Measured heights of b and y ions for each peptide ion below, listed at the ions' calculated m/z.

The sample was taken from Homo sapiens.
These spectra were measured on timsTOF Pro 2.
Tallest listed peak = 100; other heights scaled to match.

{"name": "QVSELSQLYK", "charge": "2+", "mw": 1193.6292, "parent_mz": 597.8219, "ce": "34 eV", "x": [315.1663, 423.2602, 444.2089, 551.3188, 638.3508, 751.4349, 880.4775, 967.5095, 1048.5310, 1066.5779], "I": [91.0, 84.6, 80.8, 26.9, 74.4, 100.0, 25.6, 85.9, 33.3, 48.7], "ion": ["b3", "y3", "b4", "y4", "y5", "y6", "y7", "y8", "b9", "y9"]}

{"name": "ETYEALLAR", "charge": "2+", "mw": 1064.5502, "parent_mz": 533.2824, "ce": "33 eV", "x": [246.1561, 359.2401, 472.3242, 543.3613, 672.4039, 835.4672, 936.5149], "I": [20.4, 55.1, 25.5, 66.8, 100.0, 39.3, 35.2], "ion": ["y2", "y3", "y4", "y5", "y6", "y7", "y8"]}

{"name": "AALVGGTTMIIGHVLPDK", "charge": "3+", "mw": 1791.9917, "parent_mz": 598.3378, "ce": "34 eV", "x": [256.1656, 262.1397, 359.1925, 472.2766, 561.8206, 571.3450, 708.4039, 719.8898, 765.4254, 769.4240, 878.5094, 991.5935, 1122.6340], "I": [71.3, 56.4, 37.2, 80.9, 96.8, 47.9, 36.2, 72.4, 52.1, 92.5, 100.0, 48.9, 55.3], "ion": ["b3", "y2", "y3", "y4", "y10++", "y5", "y6", "y14++", "y7", "y15++", "y8", "y9", "y10"]}

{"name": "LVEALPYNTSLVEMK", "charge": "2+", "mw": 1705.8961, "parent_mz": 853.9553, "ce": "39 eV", "x": [213.1598, 278.1533, 342.2024, 407.1959, 413.2395, 526.3235, 619.3484, 623.3763, 706.3804, 807.4280, 1084.5343, 1088.5623, 1181.5870, 1365.7083, 1429.7573, 1494.7509], "I": [30.1, 29.6, 37.3, 32.6, 100.0, 43.4, 24.0, 21.9, 24.5, 21.4, 18.9, 27.1, 83.7, 19.4, 5.1, 12.8], "ion": ["b2", "y2", "b3", "y3", "b4", "b5", "y5", "b6", "y6", "y7", "y9", "b10", "y10", "y12", "b13", "y13"]}

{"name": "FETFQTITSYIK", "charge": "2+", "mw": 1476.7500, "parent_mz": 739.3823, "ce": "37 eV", "x": [277.1183, 378.1660, 423.2602, 510.2922, 525.2344, 611.3399, 724.4240, 754.3406, 825.4716, 953.5302, 1055.5044, 1100.5986, 1201.6464, 1331.6519], "I": [20.0, 30.0, 37.1, 100.0, 45.0, 34.3, 20.0, 40.0, 55.7, 15.0, 29.3, 15.0, 24.3, 7.9], "ion": ["b2", "b3", "y3", "y4", "b4", "y5", "y6", "b6", "y7", "y8", "b9", "y9", "y10", "b11"]}

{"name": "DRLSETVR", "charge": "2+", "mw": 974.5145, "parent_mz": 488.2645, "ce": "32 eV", "x": [272.1353, 504.2776, 591.3097, 601.2940, 702.3417, 704.3937, 801.4101], "I": [89.8, 60.2, 100.0, 45.4, 84.3, 68.5, 38.0], "ion": ["b2", "y4", "y5", "b5", "b6", "y6", "b7"]}

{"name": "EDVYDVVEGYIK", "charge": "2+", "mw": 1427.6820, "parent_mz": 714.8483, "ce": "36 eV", "x": [245.0768, 260.1969, 344.1452, 480.2816, 507.2086, 609.3243, 622.2355, 708.3926, 721.3039, 807.4611, 820.3723, 922.4880, 1085.5514, 1184.6198], "I": [75.8, 50.3, 45.8, 100.0, 58.0, 25.5, 37.6, 41.4, 77.1, 52.9, 35.0, 47.8, 49.7, 41.4], "ion": ["b2", "y2", "b3", "y4", "b4", "y5", "b5", "y6", "b6", "y7", "b7", "y8", "y9", "y10"]}

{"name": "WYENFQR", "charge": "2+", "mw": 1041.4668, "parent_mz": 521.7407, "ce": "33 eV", "x": [450.2459, 479.1925, 564.2889, 693.3315, 856.3948], "I": [52.7, 45.8, 57.3, 100.0, 35.1], "ion": ["y3", "b3", "y4", "y5", "y6"]}